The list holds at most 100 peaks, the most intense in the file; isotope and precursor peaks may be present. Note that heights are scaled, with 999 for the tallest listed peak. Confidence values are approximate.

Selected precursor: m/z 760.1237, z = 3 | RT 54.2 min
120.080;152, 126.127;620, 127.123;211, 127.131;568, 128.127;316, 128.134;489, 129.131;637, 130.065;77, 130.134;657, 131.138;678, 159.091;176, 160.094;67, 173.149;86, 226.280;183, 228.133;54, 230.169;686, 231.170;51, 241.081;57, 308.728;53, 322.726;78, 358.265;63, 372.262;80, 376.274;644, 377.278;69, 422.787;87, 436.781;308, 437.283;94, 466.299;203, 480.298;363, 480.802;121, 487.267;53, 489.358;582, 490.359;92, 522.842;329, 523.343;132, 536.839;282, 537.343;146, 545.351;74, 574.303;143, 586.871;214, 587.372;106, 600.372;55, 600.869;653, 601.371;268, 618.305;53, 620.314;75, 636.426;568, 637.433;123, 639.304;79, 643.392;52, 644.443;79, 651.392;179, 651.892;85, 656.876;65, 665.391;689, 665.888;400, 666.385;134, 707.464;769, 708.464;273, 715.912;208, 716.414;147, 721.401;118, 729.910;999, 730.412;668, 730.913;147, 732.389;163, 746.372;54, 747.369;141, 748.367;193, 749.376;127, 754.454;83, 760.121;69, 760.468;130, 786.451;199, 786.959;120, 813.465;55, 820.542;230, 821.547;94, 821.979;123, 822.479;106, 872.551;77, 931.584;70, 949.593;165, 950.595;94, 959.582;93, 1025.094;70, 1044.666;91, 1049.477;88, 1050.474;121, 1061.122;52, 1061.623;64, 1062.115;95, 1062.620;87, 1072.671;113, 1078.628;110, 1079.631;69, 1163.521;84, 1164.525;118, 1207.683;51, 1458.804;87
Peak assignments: F immonium (120.08), tag reporter (126.13), tag reporter (127.12), tag reporter (127.13), tag reporter (128.13), tag reporter (128.13), tag reporter (129.13), tag reporter (130.13), tag reporter (131.14), cleaved tag (230.17), cleaved tag isotope (231.17), y_1-H2O (358.27), y_1 (376.27), y_1 isotope (377.28), b_3 2+ (436.78), b_3 2+ isotope (437.28), y_6-H2O 2+ (466.30), b_4 2+ (480.30), b_4 2+ isotope (480.80), y_2 (489.36), y_2 isotope (490.36), b_5 2+ (536.84), b_5 2+ isotope (537.34), b_6 2+ (600.87), b_6 2+ isotope (601.37), y_3 (636.43), y_3 isotope (637.43), y_9-H2O 2+ (651.39), y_9-H2O 2+ isotope (651.89), b_7-NH3 2+ (656.88), b_7 2+ (665.39), b_7 2+ isotope (665.89), b_7 2+ 2nd isotope (666.39), y_4 (707.46), y_4 isotope (708.46), b_8-NH3 2+ (721.40), b_8 2+ (729.91), b_8 2+ isotope (730.41), b_8 2+ 2nd isotope (730.91), parent-NH3 3+ (754.45), parent 3+ (760.12), b_9 2+ (786.45), b_9 2+ isotope (786.96), b_10-NH3 2+ (813.47), y_5 (820.54), y_5 isotope (821.55), b_10 2+ (821.98), b_10 2+ isotope (822.48), b_3 (872.55), y_6-H2O (931.58), y_6 (949.59), y_6 isotope (950.60), b_4 (959.58), b_5 (1072.67), y_7 (1078.63), y_7 isotope (1079.63), b_8 (1458.80)
Proposed peptide: [TMT6plex]-K[TMT6plex]VE[Carbamidomethyl]SLQEEIAFLK[TMT6plex] (prob. 0.65); something unlisted (prob. 0.35)
Neutral mass: 2277.349 Da

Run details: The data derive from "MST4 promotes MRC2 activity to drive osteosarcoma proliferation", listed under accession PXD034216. The analysed material came from Homo sapiens. Sample details: strain: SaOS-2; material: osteosarcoma cells; tmt mix: MST4 overexpression and empty vector control, three replicates each. Proteins were proteolysed with trypsin. Instrument used: Orbitrap Fusion. Fragmentation used: HCD.